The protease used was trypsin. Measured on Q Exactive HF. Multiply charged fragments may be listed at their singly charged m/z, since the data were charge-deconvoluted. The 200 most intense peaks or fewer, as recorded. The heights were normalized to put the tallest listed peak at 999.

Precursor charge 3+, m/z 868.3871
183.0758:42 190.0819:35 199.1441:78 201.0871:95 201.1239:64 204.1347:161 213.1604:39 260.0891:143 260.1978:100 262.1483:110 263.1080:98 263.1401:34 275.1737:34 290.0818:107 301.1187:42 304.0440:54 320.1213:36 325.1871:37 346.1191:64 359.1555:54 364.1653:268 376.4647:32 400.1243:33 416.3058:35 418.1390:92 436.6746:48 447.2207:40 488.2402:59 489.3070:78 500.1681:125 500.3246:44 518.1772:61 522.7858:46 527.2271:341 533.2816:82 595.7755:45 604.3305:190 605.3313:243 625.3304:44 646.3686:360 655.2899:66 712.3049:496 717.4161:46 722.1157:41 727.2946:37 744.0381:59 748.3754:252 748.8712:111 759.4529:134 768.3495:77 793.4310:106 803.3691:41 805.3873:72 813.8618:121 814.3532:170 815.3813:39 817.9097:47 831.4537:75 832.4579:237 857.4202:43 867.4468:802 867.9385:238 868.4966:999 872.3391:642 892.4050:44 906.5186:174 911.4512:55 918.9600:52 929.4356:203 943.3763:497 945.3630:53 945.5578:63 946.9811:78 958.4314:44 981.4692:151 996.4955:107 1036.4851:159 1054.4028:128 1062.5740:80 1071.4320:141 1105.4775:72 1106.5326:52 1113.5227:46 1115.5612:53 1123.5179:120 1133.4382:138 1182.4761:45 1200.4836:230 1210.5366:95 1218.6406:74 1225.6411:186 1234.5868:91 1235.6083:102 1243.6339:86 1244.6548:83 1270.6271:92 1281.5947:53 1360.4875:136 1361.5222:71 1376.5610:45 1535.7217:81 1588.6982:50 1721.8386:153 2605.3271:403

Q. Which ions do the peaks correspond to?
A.
  204.1347 y2
  364.1653 y3
  527.2271 y4
  655.2899 y5
  712.3049 y6
  872.3391 y7
  436.6746 y7++
  943.3763 y8
  1071.4320 y9
  1200.4836 y10
  1360.4875 y11
  646.3686 b6
  759.4529 b7
  906.5186 b8
  1243.6339 b11
  1054.4028 y9-NH3
  1182.4761 y10-H2O
  1062.5740 b10-H2O
  1225.6411 b11-H2O
  857.4202 b15-H2O++
  346.1191 C[Carbamidomethyl]GQ internal
  418.1390 C[Carbamidomethyl]EQ internal
  533.2816 PAHQV internal

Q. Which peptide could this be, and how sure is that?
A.
1) IPAHQVLFSSYC[Carbamidomethyl]EQAC[Carbamidomethyl]GQYC[Carbamidomethyl]GK, near certain, 99%

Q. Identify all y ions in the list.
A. y2, y3, y4, y5, y6, y7, y8, y9, y10 and y11.

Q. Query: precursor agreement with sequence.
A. Error in ppm: -0.3 (calculated m/z 868.3874).

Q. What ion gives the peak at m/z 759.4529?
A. m/z 759.4529 is assigned as b7, that is, the first 7 residues (IPAHQVL), charge 1+.

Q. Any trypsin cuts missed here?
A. None.